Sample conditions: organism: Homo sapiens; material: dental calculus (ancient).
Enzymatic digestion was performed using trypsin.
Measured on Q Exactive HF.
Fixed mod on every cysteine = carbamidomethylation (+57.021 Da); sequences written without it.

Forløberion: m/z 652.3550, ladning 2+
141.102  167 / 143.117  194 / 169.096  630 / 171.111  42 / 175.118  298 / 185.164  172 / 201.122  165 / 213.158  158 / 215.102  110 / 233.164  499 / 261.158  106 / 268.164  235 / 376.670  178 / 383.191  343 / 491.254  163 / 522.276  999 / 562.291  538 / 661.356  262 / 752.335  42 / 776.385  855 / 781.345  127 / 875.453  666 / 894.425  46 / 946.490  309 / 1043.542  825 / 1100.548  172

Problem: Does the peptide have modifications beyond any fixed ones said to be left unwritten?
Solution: Negative.

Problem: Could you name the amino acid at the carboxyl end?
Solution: It is arginine (R).

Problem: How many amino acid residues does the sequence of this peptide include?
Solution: The peptide has 13 residues.

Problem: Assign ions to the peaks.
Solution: 175.118 = y1 +R; 491.254 = y5; 562.291 = y6 +A; 661.356 = y7 +V; 776.385 = y8 +D; 875.453 = y9 +V; 946.490 = y10 +A; 1043.542 = y11 +P; 522.276 = y11^2+; 261.158 = b2 +IF; 233.164 = a2; 141.102 = int PA-28; 143.117 = int AV-28; 169.096 = int PA; 171.111 = int AV; 215.102 = int VD; 268.164 = int PAV; 383.191 = int PAVD

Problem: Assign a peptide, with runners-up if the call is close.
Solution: IFPAVDVAASGTR
Conf.: 0.99